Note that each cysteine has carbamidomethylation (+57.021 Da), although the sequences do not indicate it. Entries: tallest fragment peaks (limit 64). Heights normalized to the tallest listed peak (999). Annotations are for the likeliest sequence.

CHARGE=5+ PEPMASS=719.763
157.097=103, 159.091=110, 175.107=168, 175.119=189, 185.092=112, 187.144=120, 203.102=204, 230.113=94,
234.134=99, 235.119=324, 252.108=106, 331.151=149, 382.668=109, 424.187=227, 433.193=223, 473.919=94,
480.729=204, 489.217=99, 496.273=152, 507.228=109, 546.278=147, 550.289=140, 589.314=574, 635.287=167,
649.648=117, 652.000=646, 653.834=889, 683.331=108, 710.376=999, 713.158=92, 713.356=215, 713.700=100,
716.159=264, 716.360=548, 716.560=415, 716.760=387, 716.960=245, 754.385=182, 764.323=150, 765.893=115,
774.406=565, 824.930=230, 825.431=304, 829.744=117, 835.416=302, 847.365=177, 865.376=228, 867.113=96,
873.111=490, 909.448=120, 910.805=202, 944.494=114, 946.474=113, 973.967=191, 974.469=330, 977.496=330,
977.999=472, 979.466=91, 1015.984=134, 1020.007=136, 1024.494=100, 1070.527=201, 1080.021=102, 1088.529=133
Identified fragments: imm. W = 159.091 | y1 = 175.119 | internal-TQ = 230.113 | b2 = 235.119 | internal-NH = 252.108 | b3-H2O = 331.151 | b7^2+ = 382.668 | b8-H2O^2+ = 424.187 | b8^2+ = 433.193 | y12^3+ = 473.919 | b9-H2O^2+ = 480.729 | b5-H2O = 489.217 | y9^2+ = 496.273 | b5 = 507.228 | b10^2+ = 546.278 | y14^3+ = 550.289 | y10^2+ = 589.314 | b6 = 635.287 | b17^3+ = 649.648 | y11^2+ = 653.834 | b18^3+ = 683.331 | y12^2+ = 710.376 | precursor-H2O^5+ = 716.159 | precursor-NH3^5+ = 716.360 | precursor-NH3^5+ isotope = 716.560 | precursor-NH3^5+ 2nd isotope = 716.760 | precursor-NH3^5+ 3rd isotope = 716.960 | b7 = 764.323 | y13-NH3^2+ = 765.893 | y13^2+ = 774.406 | y14^2+ = 824.930 | y14^2+ isotope = 825.431 | y21^3+ = 835.416 | b8-H2O = 847.365 | b8 = 865.376 | y22^3+ = 873.111 | b16^2+ = 909.448 | y23^3+ = 910.805 | y24^3+ = 944.494 | y16^2+ = 946.474 | b17^2+ = 973.967 | b17^2+ isotope = 974.469 | b18-NH3^2+ = 1015.984 | y17^2+ = 1020.007 | b18^2+ = 1024.494 | y18^2+ = 1070.527 | b19^2+ = 1088.529
Putative peptide: HPNGTQETILLNHTFNETQIEWFRAGSALNR, 0.99
Monoisotopic mass: 3593.7764 Da
Bonds covered: 18 of 30
Order not fixed by the main ion series: H1-P2, N3-T5, L11-H13, F23-N30

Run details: The enzyme used for digestion was trypsin. Fragment ions were generated by HCD.